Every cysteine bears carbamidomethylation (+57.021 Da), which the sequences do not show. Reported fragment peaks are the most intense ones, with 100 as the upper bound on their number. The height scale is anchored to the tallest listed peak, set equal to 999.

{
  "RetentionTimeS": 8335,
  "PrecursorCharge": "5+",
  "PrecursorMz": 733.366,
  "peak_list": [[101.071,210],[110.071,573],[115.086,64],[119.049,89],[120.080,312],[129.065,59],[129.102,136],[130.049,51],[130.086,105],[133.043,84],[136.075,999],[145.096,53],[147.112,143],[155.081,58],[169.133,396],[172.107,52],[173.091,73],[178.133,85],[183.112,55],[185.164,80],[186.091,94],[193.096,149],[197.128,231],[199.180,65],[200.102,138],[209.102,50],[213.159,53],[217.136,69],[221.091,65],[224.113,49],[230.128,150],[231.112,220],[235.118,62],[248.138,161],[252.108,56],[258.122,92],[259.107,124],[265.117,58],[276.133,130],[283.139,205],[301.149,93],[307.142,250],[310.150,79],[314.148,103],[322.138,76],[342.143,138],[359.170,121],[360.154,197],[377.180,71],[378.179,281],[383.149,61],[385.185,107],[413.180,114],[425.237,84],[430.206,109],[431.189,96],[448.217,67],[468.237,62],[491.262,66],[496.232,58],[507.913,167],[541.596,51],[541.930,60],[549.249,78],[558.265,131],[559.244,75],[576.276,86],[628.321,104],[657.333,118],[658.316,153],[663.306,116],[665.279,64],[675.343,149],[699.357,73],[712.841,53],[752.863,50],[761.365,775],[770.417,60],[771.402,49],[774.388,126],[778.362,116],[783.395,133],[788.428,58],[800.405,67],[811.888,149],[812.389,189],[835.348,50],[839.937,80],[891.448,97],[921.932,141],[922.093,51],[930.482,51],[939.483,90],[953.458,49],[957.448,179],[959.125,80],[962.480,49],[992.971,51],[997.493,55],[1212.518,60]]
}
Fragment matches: 147.11 is y1; 307.14 is y2; 378.18 is y3; 491.26 is y4; 628.32 is y5; 699.36 is y6; 800.41 is y7; 549.25 is y9^2; 1212.52 is y10; 663.31 is y11^2; 712.84 is y12^2; 761.37 is y13^2; 507.91 is y13^3; 811.89 is y14^2; 541.60 is y14^3; 921.93 is y16^2; 957.45 is y17^2; 992.97 is y18^2; 959.13 is y26^3; 276.13 is b2; 377.18 is b3; 448.22 is b4; 576.28 is b5; 675.34 is b6; 788.43 is b7; 783.40 is b14^2; 839.94 is b15^2; 939.48 is b18^2; 129.10 is y1-H2O; 130.09 is y1-NH3; 258.12 is b2-H2O; 259.11 is b2-NH3; 359.17 is b3-H2O; 360.15 is b3-NH3; 430.21 is b4-H2O; 431.19 is b4-NH3; 558.27 is b5-H2O; 559.24 is b5-NH3; 657.33 is b6-H2O; 658.32 is b6-NH3; 770.42 is b7-H2O; 771.40 is b7-NH3; 774.39 is b14-H2O^2; 930.48 is b18-H2O^2; 101.07 is a1; 248.14 is a2; 129.07 is internal AG; 145.10 is internal TA-CO; 155.08 is internal PG; 169.13 is internal PV-CO; 172.11 is internal AQ-CO; 173.09 is internal TA; 185.16 is internal VI-CO; 193.10 is internal GY-CO; 197.13 is internal PV; 200.10 is internal AQ; 209.10 is internal AH; 213.16 is internal VI; 221.09 is internal GY; 224.11 is internal NH-CO; 235.12 is internal HP; 252.11 is internal NH; 265.12 is internal YT; 283.14 is internal PGQ; 301.15 is internal TAQ; 310.15 is internal HTA; 322.14 is internal GYT; 383.15 is internal MNH; 425.24 is internal PVLD; 496.23 is internal IMNH; 110.07 is Imm-H; 120.08 is Imm-F; 133.04 is Imm-C(cam); 136.08 is Imm-Y; 541.93 is y14^3 iso1; 812.39 is y14^2 iso1
First choice: QFTAQVIIMNHPGQIAAGYTPVLDCHTAHIACK (confidence 99%)
Molecular formula: C161H252N46O46S3; Monoisotopic mass: 3661.7956 Da; Bond coverage: 24 of 32; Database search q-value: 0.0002; From protein: Elongation factor 1-alpha (Bm5195, A0A1I9G191); Taxon: Brugia malayi; Stretches of unproven order: Q1-F2, I8-Q14, C25-H26

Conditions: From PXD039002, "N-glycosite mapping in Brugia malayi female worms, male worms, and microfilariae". Source organism: Brugia malayi. Sample conditions: material: microfilariae; time: microfilariae; treatment: PNGase F deglycosylation in 18O water; extract: total tryptic peptides (no enrichment). Digestion: trypsin. Acquired on Q Exactive with HCD.